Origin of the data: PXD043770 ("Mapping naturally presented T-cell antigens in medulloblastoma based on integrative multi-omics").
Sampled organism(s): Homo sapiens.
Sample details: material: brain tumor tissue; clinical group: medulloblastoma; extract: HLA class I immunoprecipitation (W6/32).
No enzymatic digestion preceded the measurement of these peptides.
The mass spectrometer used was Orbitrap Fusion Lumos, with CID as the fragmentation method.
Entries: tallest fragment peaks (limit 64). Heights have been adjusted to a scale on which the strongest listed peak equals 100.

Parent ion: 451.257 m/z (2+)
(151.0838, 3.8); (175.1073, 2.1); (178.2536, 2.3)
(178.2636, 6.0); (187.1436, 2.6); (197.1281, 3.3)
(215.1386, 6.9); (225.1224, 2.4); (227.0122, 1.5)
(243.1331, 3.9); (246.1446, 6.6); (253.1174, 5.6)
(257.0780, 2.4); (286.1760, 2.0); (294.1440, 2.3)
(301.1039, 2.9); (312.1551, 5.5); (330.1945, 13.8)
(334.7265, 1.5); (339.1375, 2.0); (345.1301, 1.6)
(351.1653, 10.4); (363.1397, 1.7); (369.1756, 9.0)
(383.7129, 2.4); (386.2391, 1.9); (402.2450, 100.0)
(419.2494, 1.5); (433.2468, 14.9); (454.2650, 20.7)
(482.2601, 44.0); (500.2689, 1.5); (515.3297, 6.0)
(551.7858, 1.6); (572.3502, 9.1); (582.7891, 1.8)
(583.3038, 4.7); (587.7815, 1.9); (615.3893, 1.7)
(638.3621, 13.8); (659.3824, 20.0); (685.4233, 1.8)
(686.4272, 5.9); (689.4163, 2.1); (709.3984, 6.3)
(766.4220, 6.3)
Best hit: ELSGIRAGV (firm, 99%)
Chemical formula: C38H68N12O13
From protein: Something about silencing protein 10 (UTP3, Q9NQZ2)
Location: 464-472
Species: Homo sapiens
Measured neutral mass: 900.499 Da
Peaks accounted for: 402.2450 y4 | 482.2601 b5-H2O | 659.3824 y7 | 330.1945 y7++ | 638.3621 b6-H2O | 572.3502 y6 | 369.1756 b4-H2O | 215.1386 a2 | 246.1446 y3 | 709.3984 b7-H2O | 766.4220 b8-H2O | 515.3297 y5 | 312.1551 b3-H2O | 243.1331 b2 | 225.1224 b2-H2O | 383.7129 b8-H2O++ | 175.1073 y2 | 500.2689 b5